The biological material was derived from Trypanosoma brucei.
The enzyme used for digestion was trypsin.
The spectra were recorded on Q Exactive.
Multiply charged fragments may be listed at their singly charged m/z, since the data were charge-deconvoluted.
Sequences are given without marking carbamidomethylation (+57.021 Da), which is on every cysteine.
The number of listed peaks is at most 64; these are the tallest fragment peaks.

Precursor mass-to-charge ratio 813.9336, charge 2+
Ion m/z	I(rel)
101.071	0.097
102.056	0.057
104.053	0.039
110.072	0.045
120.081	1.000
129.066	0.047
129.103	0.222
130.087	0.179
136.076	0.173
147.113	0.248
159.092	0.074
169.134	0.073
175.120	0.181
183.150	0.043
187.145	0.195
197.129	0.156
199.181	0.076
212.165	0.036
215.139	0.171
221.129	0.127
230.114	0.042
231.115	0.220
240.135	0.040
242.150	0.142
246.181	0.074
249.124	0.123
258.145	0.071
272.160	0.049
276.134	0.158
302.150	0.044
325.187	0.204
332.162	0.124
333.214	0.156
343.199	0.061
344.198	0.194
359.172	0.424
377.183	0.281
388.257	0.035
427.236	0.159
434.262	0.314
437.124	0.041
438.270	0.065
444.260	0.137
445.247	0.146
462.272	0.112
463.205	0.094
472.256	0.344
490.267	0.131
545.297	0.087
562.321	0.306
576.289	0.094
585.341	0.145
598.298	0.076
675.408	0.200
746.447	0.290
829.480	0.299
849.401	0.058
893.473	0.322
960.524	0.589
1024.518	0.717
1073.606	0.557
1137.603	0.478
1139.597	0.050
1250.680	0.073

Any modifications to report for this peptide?
The answer is yes: oxidation on M8.

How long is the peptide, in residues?
15 residues.

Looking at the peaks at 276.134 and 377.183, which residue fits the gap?
Peak-to-peak difference 101.049; matches threonine (T), residue mass 101.048.

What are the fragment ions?
147.113  y1 +K
246.181  y2 +V
333.214  y3 +S
434.262  y4 +T
562.321  y5 +Q
675.408  y6 +I
746.447  y7 +A
893.473  y8 +M(+15.99)
1024.518  y9 +M
1137.603  y10 +L
1250.680  y11 +L
129.066  b2 +GA
276.134  b3 +F
377.183  b4 +T
490.267  b5 +L
129.103  y1-H2O
130.087  y1-NH3
545.297  y5-NH3
829.480  y8-CH4SO
960.524  y9-CH4SO
1073.606  y10-CH4SO
359.172  b4-H2O
472.256  b5-H2O
585.341  b6-H2O
101.071  a2
462.272  a5
187.145  internal TL-CO
197.129  internal TL-H2O
215.139  internal TL
221.129  internal FT-CO
230.114  internal QT
231.115  internal FT-H2O
242.150  internal IQ
249.124  internal FT
325.187  internal IQT-H2O
332.162  internal M(+15.99)AI
343.199  internal IQT
463.205  internal LMM(+15.99)A
104.053  Imm-M
120.081  Imm-F

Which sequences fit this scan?
GAFTLLMM(+15.99)AIQTSVK
Reliability: 0.98

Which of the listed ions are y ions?
y1, y2, y3, y4, y5, y6, y7, y8, y9, y10 and y11.

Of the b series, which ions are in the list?
b2, b3, b4 and b5.

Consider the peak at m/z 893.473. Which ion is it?
m/z 893.473 is y8: the last 8 residues (MAIQTSVK), charge 1+.

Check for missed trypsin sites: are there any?
Zero missed sites.